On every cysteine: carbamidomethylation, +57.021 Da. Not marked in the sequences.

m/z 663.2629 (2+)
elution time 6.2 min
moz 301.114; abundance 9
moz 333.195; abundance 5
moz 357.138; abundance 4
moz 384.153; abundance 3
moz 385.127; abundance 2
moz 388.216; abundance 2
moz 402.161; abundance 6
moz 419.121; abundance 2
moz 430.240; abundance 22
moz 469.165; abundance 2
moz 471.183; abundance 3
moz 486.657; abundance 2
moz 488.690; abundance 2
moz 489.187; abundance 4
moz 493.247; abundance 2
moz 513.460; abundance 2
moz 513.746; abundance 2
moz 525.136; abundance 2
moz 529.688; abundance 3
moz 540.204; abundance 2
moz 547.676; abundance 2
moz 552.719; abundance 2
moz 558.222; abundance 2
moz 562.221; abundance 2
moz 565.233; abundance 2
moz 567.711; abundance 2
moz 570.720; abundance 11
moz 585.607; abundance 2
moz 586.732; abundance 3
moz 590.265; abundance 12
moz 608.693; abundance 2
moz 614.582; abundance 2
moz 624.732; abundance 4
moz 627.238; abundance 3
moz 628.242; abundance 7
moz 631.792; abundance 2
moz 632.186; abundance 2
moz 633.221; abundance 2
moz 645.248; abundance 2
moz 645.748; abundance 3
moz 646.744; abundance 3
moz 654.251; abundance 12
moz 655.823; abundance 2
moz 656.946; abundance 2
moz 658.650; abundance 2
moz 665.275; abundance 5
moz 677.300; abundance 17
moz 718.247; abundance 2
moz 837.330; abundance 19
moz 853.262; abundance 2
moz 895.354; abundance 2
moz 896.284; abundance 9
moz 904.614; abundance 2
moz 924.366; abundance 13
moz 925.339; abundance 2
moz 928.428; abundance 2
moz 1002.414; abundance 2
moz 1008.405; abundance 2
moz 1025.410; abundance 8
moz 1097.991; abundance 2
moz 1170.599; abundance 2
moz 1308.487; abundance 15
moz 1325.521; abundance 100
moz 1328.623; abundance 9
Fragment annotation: y4 at 430.24 | y5 +C at 590.27 | y6 +S at 677.30 | y7 +C at 837.33 | y8 +S at 924.37 | y9 +T at 1025.41 | y10^2 +D at 570.72 | b3 +AND at 301.11 | b4 +T at 402.16 | b5 +S at 489.19 | b8 +CSC at 896.28 | b4-H2O at 384.15 | b5-H2O at 471.18 | b7-H2O at 718.25 | p-H2O^2 at 654.25 | p at 1325.52
Rank 1: ANDTSCSCPSAR [99%]
Modified residues: only the fixed ones; Chemical formula: C48H80N18O22S2; Precursor error: -1.8 ppm; Explained intensity: 66%; Bonds covered: 7 of 11; Protein match: DUF883 domain-containing protein (Amuc_0162, B2ULW2); Peptide ends: one end was not made by the enzyme; Order not shown by the fragments: A1-N2, P9-R12

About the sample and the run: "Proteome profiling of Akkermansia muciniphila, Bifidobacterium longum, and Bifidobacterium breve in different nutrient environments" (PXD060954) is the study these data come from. Sample: Akkermansia muciniphila ATCC BAA-835. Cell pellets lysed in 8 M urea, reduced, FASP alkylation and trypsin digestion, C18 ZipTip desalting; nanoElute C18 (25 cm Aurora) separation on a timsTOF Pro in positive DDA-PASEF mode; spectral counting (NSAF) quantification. Sample details: strain: ATCC BAA-835; treatment: monoculture; medium: BHI base medium; material: cell pellet; time: 24 h. The protein sample was treated with trypsin for digestion. The peptides were measured on timsTOF Pro.